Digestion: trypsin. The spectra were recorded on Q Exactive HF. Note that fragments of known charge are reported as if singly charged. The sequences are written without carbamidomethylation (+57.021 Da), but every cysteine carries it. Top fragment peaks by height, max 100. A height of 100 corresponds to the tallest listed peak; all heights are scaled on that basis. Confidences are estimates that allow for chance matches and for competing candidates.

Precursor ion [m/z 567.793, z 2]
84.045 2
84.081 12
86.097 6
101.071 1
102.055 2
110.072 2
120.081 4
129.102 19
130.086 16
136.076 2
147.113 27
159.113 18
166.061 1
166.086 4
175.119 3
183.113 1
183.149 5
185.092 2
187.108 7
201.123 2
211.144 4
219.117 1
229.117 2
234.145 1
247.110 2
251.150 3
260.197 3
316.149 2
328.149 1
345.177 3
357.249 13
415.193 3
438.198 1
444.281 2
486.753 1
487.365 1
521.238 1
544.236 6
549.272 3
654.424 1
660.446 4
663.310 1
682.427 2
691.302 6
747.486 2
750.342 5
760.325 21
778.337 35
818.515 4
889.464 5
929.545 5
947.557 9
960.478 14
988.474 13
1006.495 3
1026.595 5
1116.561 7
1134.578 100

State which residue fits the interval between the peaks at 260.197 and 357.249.
Delta = 97.052; match: proline (P) (residue mass 97.053).

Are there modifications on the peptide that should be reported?
Negative.

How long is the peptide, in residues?
Its length is 9 residues.

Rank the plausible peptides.
1. REEEFSPLK, 99%

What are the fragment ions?
| m/z | ion |
|---|---|
| 84.045 | imm. E-H2O |
| 84.081 | imm. K-NH3 |
| 86.097 | imm. L/I |
| 102.055 | imm. E |
| 120.081 | imm. F |
| 129.102 | y1-H2O+ |
| 130.086 | y1-NH3+ |
| 147.113 | y1+ |
| 260.197 | y2+ |
| 357.249 | y3+ |
| 415.193 | b3+ |
| 438.198 | b7++ |
| 444.281 | y4+ |
| 544.236 | b4+ |
| 663.310 | a5+ |
| 691.302 | b5+ |
| 750.342 | a6+ |
| 760.325 | b6-H2O+ |
| 778.337 | b6+ |
| 960.478 | a8+ |
| 988.474 | b8+ |
| 1134.578 | p+ |

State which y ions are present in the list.
y1, y2, y3 and y4.